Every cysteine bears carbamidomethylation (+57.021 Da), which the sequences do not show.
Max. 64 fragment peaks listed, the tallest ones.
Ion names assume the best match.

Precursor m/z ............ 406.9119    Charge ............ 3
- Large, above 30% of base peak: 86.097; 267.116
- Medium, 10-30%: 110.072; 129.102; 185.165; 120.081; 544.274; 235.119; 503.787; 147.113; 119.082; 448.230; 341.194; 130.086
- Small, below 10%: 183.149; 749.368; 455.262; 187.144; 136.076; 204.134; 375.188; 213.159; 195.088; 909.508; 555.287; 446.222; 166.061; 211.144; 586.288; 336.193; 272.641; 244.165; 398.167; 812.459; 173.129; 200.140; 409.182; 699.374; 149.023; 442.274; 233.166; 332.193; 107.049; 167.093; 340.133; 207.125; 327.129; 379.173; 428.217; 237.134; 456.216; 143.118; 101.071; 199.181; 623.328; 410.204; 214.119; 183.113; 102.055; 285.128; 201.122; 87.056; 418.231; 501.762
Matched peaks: y1 at 147.11, y5 at 586.29, y6 at 699.37, y7 at 812.46, y8 at 909.51, y8²⁺ at 455.26, y9²⁺ at 503.79, y9³⁺ at 336.19, b2 at 213.16, y1-H2O at 129.10, y1-NH3 at 130.09, y6-H2O²⁺ at 341.19, a2 at 185.17, int. LP-CO at 183.15, int. LP at 211.14, imm(L/I) at 86.10, imm(N) at 87.06, imm(H) at 110.07
Best candidate: VLPPLITHNSK
Confidence: 0.99
Mods: none
Monoisotopic mass: 1217.7132 Da
Explained intensity: 49%
Precursor neutral mass: 1217.714 Da
Order not fixed by the main ion series: V1-L2, T7-S10

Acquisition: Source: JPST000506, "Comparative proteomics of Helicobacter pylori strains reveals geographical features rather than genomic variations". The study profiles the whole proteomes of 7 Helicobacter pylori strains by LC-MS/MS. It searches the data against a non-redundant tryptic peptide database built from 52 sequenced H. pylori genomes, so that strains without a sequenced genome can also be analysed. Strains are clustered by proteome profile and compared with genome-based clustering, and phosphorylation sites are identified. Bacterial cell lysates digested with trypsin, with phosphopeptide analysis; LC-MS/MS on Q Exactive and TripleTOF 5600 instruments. Experimental condition: organism: Helicobacter pylori. The digesting enzyme was trypsin.